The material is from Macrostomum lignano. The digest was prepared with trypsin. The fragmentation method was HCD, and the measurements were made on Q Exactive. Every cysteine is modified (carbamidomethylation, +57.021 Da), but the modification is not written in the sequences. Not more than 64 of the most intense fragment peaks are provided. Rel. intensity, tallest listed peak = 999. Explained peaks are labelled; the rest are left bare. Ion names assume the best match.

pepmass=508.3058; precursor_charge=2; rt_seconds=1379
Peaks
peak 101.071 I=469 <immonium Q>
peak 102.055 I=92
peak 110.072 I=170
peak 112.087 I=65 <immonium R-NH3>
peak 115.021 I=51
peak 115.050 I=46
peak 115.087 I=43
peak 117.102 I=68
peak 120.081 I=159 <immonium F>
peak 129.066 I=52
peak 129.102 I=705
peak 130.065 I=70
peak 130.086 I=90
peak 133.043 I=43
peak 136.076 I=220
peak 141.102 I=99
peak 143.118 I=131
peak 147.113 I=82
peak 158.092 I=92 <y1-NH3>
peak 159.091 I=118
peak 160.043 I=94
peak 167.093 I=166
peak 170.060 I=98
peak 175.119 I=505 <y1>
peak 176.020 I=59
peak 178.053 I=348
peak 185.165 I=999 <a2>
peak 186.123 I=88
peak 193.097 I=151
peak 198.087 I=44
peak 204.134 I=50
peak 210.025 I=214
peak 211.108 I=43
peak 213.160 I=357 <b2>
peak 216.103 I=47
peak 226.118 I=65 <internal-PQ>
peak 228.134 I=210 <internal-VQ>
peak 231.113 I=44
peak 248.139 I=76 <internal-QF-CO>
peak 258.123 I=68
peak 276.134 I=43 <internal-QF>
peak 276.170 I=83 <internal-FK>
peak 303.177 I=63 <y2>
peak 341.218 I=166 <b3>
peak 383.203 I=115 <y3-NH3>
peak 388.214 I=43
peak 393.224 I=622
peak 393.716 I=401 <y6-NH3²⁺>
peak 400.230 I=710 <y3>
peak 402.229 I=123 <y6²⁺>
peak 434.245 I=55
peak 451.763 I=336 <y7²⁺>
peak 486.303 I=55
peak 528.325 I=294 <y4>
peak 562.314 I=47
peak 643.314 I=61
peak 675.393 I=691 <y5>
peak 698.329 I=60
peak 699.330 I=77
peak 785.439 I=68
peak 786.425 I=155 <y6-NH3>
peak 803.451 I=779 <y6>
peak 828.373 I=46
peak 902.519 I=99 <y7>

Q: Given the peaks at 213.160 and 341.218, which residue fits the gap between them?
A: The residue matching the gap of 128.058 is glutamine (Q), residue mass 128.059.

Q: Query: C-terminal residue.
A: R, arginine.

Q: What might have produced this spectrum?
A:
1. IVQFKPQR [99%]

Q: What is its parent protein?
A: VWFA domain-containing protein (A0A1I8G8D6), residues 3026 to 3033 (shared; other genes: 2).

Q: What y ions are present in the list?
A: y1, y2, y3, y4, y5, y6 and y7.